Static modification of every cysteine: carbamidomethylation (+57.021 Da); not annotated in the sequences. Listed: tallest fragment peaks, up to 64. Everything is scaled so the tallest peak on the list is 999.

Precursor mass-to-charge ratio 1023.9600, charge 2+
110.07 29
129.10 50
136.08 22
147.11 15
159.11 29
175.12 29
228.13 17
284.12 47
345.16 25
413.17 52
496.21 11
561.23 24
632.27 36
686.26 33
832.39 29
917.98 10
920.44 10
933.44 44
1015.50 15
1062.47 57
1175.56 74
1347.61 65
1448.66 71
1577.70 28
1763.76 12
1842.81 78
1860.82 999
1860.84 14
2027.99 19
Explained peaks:
y2 345.16
y4 561.23
y5 632.27
y7 832.39
y8 933.44
y9 1062.47
y10 1175.56
y12 1347.61
y13 1448.66
y14 1577.70
y16 1763.76
y17 1860.82
y17-H2O 1842.81
a2 159.11
int. PGE 284.12
int. PGEE 413.17
Best candidate: SVPGEETGDLETSLASECR(+10) 0.99
Mods: a heavy SILAC label on R19
Molecular formula: C75[13C]6H133N19[15N]4O36S
Calculated mass: 2045.9087 Da
Bonds covered: 12 of 18
Protein: SON DNA and RNA binding protein (SON, A0A8V0YE42)
Location: 1412-1430
Observed mass: 2045.905 Da
Order not shown by the fragments: S1-V2, G4-E5, G8-D9, S13-L14, S16-E17, C18-R19

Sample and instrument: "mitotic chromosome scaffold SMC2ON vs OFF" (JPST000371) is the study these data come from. Biological source: Gallus gallus. Recorded for this sample: material: mitotic chromosome scaffold; silac mix: SMC2 on versus SMC2 off. Enzymatic digestion was performed using trypsin. For these measurements the instrument was LTQ Orbitrap Velos.